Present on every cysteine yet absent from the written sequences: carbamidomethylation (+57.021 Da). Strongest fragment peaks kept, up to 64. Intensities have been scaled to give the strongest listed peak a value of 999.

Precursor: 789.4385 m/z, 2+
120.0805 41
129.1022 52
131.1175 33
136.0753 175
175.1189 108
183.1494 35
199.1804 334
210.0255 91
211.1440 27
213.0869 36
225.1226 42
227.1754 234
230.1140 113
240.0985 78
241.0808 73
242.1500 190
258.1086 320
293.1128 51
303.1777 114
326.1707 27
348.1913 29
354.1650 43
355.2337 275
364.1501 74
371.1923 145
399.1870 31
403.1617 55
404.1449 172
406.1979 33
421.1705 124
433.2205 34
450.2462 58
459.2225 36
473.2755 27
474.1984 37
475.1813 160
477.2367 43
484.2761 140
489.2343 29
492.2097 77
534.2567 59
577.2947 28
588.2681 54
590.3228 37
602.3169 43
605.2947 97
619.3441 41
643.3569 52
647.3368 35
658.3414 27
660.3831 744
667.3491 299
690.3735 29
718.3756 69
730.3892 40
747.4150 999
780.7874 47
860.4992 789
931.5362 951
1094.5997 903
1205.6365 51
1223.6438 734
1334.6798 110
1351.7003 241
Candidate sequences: {"ILQEYALSPLFGAR": "near certain, 99%"}
PTMs: none
Elemental formula: C74H116N18O20
Share of listed intensity explained: 87%
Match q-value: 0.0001
Residues the ladder does not order: P9-L10, G12-A13
Identified fragments:
120.0805 41 Imm-F
129.1022 52 none
131.1175 33 none
136.0753 175 Imm-Y
175.1189 108 y1
183.1494 35 int(PL-CO)
199.1804 334 a2
210.0255 91 none
211.1440 27 int(PL)
213.0869 36 none
225.1226 42 none
227.1754 234 b2
230.1140 113 int(QE-CO)
240.0985 78 int(QE-H2O)
241.0808 73 none
242.1500 190 int(LQ)
258.1086 320 int(QE)
293.1128 51 int(EY)
303.1777 114 y3
326.1707 27 none
348.1913 29 int(YAL)
354.1650 43 none
355.2337 275 b3
364.1501 74 int(EYA)
371.1923 145 int(LQE)
399.1870 31 none
403.1617 55 int(QEY-H2O)
404.1449 172 none
406.1979 33 none
421.1705 124 int(QEY)
433.2205 34 y4-NH3
450.2462 58 y4
459.2225 36 none
473.2755 27 none
474.1984 37 none
475.1813 160 none
477.2367 43 int(EYAL)
484.2761 140 b4
489.2343 29 none
492.2097 77 int(QEYA)
534.2567 59 int(LQEY)
577.2947 28 none
588.2681 54 none
590.3228 37 none
602.3169 43 none
605.2947 97 none
619.3441 41 a5
643.3569 52 y6-NH3
647.3368 35 b5
658.3414 27 none
660.3831 744 y6
667.3491 299 y12-H2O^2+
690.3735 29 none
718.3756 69 b6
730.3892 40 y7-NH3
747.4150 999 y7
780.7874 47 none
860.4992 789 y8
931.5362 951 y9
1094.5997 903 y10
1205.6365 51 y11-H2O
1223.6438 734 y11
1334.6798 110 y12-NH3
1351.7003 241 y12

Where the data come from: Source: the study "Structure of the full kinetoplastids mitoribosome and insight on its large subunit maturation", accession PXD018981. Species listed for the study: Leishmania tarentolae and Trypanosoma cruzi cruzi. Cleavage enzyme: trypsin. Tandem mass spectra were obtained on Q Exactive.